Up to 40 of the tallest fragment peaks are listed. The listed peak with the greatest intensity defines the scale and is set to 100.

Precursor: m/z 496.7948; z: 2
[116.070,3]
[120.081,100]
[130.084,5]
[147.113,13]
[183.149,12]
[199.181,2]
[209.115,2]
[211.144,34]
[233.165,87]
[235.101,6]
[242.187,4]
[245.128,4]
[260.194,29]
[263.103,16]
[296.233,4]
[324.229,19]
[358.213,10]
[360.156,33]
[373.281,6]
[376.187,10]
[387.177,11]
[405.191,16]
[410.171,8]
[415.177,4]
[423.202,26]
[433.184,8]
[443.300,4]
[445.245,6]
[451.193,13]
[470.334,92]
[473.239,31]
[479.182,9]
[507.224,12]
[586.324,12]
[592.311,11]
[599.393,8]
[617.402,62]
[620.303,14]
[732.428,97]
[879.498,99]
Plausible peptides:
* IFDFPLIK (almost certain)
Elemental formula: C51H77N9O11; Theoretical neutral mass: 991.5743 Da; Error: +0.8 ppm; Order not shown by the fragments: none
Explained peaks: y1 (147.11), y2 (260.19), y3 (373.28), y4 (470.33), y5 (617.40), y6 (732.43), y7 (879.50), b3 (376.19), b5 (620.30), y1-NH3 (130.08), y2-H2O (242.19), a2 (233.17), a5 (592.31), internal-PL-CO (183.15), internal-PL (211.14), internal-FP (245.13), internal-FD (263.10), internal-PLI (324.23), internal-FPL (358.21), internal-DFP (360.16), internal-FDF (410.17), internal-DFPL (473.24), internal-FDFP (507.22), Imm-F (120.08)

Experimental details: Peptides were produced with trypsin as the protease.